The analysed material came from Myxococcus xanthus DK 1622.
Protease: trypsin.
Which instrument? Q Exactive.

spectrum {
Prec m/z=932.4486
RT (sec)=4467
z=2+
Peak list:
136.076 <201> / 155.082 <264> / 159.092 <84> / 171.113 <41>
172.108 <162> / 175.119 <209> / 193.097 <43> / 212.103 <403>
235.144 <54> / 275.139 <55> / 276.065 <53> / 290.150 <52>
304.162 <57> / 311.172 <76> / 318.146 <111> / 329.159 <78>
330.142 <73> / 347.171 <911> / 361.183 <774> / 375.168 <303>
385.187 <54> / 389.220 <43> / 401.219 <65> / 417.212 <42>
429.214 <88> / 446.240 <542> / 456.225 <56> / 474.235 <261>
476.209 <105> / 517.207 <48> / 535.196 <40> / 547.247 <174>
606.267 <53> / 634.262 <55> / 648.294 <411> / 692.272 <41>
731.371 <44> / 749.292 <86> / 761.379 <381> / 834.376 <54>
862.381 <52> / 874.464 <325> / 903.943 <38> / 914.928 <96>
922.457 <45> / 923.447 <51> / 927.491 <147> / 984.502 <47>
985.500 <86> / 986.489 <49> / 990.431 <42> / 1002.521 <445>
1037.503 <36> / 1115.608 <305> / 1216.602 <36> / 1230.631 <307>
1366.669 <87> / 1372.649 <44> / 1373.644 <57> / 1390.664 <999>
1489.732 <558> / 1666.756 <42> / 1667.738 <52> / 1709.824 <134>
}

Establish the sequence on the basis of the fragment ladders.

The precursor, m/z 932.4486 with charge state 2+, has neutral mass 1862.883 Da.

Here is the y series, read from the C-terminus and starting from water plus a proton (19.018):
y1 175.119: +156.101 = R
y2 304.162: +129.043 = E
y3 361.183: +57.021 = G
y4 476.209: +115.026 = D
y5 547.247: +71.038 = A
y6 648.294: +101.047 = T
y7 761.379: +113.085 = L/I
y8 874.464: +113.085 = L/I
y9 1002.521: +128.057 = Q
y10 1115.608: +113.087 = L/I
y11 1230.631: +115.023 = D
y12 1390.664: +160.033 = C(+57.02)
y13 1489.732: +99.068 = V
y15 1709.824: +220.092 = perhaps G + Y (order unknown)
Spacing between the final y ion and MH+: 154.07 = perhaps G + P (order unknown)

For the b series, read from the N-terminus and start from a proton (1.007):
b2 155.082: +154.075 = perhaps G + P (order unknown)
b3 212.103: +57.021 = G
b4 375.168: +163.065 = Y
b5 474.235: +99.067 = V
b6 634.262: +160.027 = C(+57.02)
b7 749.292: +115.030 = D
b8 862.381: +113.089 = L/I
b9 990.431: +128.050 = Q
b11 1216.602: +226.171 = a gap consistent with L/I + L/I

Together the steps give [154.075]GYVC(cam)DLQLLTADGER, with each open stretch written as its mass. Leu and Ile weigh the same, so both are written L.

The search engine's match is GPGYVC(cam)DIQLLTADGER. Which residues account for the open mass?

154.075 = GP (calculated 154.074)
Its calculated mass is 1862.883 Da, and the precursor gives 1862.883.

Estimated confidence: confident, 99%
Labelled peaks: imm Y = 136.076 | b2 = 155.082 | y1 = 175.119 | b3 = 212.103 | C(cam)D internal = 276.065 | y2 = 304.162 | PGY internal = 318.146 | a4 = 347.171 | y3 = 361.183 | b4 = 375.168 | PGYV internal = 417.212 | a5 = 446.240 | b5-18 = 456.225 | b5 = 474.235 | y4 = 476.209 | C(cam)DIQ internal = 517.207 | y5 = 547.247 | a6 = 606.267 | b6 = 634.262 | y6 = 648.294 | PGYVC(cam)D internal = 692.272 | b7 = 749.292 | y7 = 761.379 | b8 = 862.381 | y8 = 874.464 | y16^2+ = 903.943 | p-18^2+ = 923.447 | y9-17 = 985.500 | b9 = 990.431 | y9 = 1002.521 | y10 = 1115.608 | b11 = 1216.602 | y11 = 1230.631 | y12-18 = 1372.649 | y12-17 = 1373.644 | y12 = 1390.664 | y13 = 1489.732 | y15 = 1709.824